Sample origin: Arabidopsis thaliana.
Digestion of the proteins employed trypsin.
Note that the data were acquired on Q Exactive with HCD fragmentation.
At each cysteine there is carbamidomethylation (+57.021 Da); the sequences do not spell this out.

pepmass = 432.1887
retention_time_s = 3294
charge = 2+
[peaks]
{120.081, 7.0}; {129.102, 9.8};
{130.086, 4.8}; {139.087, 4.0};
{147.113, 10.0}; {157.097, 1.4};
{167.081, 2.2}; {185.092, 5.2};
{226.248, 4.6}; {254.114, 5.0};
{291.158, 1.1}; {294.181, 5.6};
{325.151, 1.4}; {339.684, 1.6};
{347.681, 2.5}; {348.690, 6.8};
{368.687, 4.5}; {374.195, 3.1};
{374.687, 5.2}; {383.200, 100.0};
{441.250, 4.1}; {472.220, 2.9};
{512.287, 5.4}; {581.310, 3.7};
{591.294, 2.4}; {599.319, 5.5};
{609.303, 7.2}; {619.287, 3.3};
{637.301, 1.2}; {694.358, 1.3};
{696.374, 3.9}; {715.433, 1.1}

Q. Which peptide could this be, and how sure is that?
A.
  S[+79.9663]PSAFFK | 98%

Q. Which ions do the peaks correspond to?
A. 120.08 (Imm-F) | 129.10 (y1-H2O) | 130.09 (y1-NH3) | 147.11 (y1) | 157.10 (int. PS-CO) | 167.08 (b2-H3PO4) | 185.09 (int. PS) | 254.11 (b3-H3PO4) | 291.16 (y5-H2O(2+)) | 294.18 (y2) | 325.15 (b4-H3PO4) | 339.68 (y6-H2O(2+)) | 348.69 (y6(2+)) | 383.20 (p-H3PO4(2+)) | 441.25 (y3) | 472.22 (b5-H3PO4) | 512.29 (y4) | 581.31 (y5-H2O) | 599.32 (y5) | 619.29 (b6-H3PO4) | 696.37 (y6)